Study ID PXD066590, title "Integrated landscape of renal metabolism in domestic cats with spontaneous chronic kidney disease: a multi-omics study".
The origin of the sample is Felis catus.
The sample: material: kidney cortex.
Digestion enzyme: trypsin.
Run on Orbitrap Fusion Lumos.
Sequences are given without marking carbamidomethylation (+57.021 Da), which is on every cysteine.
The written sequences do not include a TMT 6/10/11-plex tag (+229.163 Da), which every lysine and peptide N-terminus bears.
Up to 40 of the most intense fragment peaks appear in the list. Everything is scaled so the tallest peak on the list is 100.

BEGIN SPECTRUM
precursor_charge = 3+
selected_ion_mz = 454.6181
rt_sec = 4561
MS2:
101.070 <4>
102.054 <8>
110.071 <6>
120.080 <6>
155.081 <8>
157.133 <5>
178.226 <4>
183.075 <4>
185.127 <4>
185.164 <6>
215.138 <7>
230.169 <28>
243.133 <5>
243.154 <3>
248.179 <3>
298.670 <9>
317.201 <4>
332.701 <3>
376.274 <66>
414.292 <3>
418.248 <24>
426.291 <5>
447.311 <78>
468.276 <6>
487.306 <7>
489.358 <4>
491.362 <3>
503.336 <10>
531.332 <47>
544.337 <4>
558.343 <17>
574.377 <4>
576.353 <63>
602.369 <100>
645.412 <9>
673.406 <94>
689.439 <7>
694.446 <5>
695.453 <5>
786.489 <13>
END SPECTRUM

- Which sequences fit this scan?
  STIAALEAK
Probability: 0.99

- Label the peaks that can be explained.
  Imm-E 102.054, internal-IA-CO 157.133, internal-IA 185.127, internal-TI 215.138, whole tag 230.169, internal-LE 243.133, b1 317.201, y1 376.274, b2 418.248, y2 447.311, a3 503.336, b3 531.332, y3-H2O 558.343, a4 574.377, y3 576.353, b4 602.369, a5 645.412, b5 673.406, y4 689.439, b6 786.489

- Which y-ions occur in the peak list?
  y1, y2, y3 and y4.

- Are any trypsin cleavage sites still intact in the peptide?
  No.

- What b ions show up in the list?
  b1, b2, b3, b4, b5 and b6.